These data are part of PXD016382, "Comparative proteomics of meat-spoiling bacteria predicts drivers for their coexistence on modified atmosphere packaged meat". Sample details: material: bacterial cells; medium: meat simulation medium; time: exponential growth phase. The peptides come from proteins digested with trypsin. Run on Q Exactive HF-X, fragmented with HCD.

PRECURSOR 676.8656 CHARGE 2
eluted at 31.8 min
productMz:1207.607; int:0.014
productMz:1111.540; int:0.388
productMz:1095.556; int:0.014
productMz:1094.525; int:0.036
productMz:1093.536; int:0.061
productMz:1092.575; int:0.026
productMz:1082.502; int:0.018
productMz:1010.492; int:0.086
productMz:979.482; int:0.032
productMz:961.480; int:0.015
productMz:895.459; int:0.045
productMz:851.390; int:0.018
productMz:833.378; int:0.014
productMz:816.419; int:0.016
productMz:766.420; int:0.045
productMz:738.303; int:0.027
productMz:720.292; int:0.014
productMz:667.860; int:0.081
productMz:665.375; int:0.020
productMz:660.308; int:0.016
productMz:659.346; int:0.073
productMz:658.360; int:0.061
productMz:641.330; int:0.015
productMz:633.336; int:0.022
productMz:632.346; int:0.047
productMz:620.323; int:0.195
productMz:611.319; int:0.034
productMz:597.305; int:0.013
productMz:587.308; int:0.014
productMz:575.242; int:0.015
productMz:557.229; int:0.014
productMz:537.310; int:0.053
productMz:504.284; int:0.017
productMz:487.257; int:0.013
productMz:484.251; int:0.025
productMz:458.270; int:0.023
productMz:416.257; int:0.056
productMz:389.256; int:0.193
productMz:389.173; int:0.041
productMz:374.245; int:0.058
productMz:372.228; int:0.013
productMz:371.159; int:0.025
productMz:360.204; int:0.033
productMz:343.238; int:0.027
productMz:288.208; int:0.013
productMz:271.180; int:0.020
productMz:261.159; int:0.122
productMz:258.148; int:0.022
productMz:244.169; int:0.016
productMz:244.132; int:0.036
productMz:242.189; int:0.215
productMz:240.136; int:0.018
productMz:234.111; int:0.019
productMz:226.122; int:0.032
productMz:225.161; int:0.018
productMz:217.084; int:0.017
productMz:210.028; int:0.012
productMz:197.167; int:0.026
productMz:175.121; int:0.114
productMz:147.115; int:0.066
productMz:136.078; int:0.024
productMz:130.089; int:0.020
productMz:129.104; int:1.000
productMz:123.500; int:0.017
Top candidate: IKTDETQYLNK, firm, 99%
Modifications: none | Calculated mass: 1351.6983 Da | Share of listed intensity explained: 70% | Bonds covered: 10 of 10 | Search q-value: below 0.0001
Fragment matches: y1-H2O (129.10), y1-NH3 (130.09), imm(Y) (136.08), y1 (147.12), internal-TD (217.08), b2-NH3 (225.16), b2 (242.19), y2-NH3 (244.13), y2 (261.16), b3 (343.24), y3 (374.25), b4 (458.27), y4 (537.31), b5 (587.31), y10-H2O^2 (611.32), y10^2 (620.32), y5 (665.38), precursor-H2O^2 (667.86), y6 (766.42), b7 (816.42), y7 (895.46), b8-H2O (961.48), b8 (979.48), y8 (1010.49), b9 (1092.58), y9-H2O (1093.54), y9 (1111.54)